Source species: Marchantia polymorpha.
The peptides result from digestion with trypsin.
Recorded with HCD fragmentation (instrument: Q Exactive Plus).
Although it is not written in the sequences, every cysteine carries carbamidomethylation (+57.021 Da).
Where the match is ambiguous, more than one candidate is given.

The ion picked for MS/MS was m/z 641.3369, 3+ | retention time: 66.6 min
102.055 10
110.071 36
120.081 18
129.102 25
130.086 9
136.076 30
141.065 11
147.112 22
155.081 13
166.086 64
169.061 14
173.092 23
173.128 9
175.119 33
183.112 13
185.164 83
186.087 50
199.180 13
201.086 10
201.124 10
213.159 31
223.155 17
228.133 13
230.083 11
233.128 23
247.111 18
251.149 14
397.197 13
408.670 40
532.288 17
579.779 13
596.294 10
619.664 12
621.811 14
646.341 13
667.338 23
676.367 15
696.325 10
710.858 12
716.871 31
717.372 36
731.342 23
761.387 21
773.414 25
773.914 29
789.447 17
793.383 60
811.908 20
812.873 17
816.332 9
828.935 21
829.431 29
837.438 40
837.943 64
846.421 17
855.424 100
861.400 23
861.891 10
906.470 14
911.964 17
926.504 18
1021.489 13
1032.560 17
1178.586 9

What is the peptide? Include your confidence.
VLSTTEIDHHLTAISER
Probability: 0.99

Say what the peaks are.
m/z 175.12: y1
m/z 676.37: y6
m/z 789.45: y7
m/z 926.50: y8
m/z 532.29: y9++
m/z 1178.59: y10
m/z 646.34: y11++
m/z 710.86: y12++
m/z 761.39: y13++
m/z 811.91: y14++
m/z 855.42: y15++
m/z 911.96: y16++
m/z 213.16: b2
m/z 846.42: y15-H2O++
m/z 185.16: a2
m/z 102.06: Imm-E
m/z 110.07: Imm-H
Looks chimeric with: EAPYATMHDLPTYQER [z=3] - b2 201.09, y5 696.33, y6 793.38, y7 906.47, y8 1021.49